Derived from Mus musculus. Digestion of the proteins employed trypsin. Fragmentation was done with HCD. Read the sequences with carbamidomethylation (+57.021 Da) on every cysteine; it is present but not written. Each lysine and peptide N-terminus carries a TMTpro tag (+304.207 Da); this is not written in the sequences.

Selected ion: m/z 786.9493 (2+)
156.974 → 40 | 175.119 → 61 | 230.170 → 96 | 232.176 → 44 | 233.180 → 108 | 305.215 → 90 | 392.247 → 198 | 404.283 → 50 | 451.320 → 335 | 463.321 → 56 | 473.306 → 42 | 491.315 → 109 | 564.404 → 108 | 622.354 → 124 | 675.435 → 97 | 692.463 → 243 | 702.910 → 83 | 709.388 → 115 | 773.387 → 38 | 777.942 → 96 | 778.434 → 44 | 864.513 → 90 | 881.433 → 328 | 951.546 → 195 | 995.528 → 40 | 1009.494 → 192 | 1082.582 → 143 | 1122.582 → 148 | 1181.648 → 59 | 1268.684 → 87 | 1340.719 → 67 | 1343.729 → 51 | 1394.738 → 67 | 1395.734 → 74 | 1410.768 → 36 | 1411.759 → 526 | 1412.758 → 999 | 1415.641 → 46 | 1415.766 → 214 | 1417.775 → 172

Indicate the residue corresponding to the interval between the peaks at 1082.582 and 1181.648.
The gap comes to 99.066. The residue that fits is valine (V), residue mass 99.068.

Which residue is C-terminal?
K (lysine).

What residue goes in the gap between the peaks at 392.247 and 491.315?
It works out to 99.068, which fits valine (V) (residue mass 99.068).

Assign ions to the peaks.
y1 451.320; y2 564.404; y3 692.463; y5 864.513; y6 951.546; y7 1082.582; y8 1181.648; b1 392.247; b2 491.315; b3 622.354; b4 709.388; b6 881.433; b7 1009.494; b8 1122.582; y3-NH3 675.435; b2-H2O 473.306; a2 463.321; precursor-H2O^2 777.942; precursor-NH3^2 778.434; whole tag 305.215

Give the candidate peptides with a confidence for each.
SVMSGDQLK
Certainty: high

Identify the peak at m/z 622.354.
The ion b3 gives the peak at m/z 622.354; it corresponds to the first 3 residues (SVM), charge 1+.

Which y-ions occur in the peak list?
y1, y2, y3, y5, y6, y7 and y8.

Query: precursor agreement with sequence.
Expected m/z 786.9492; deviation +0.1 ppm.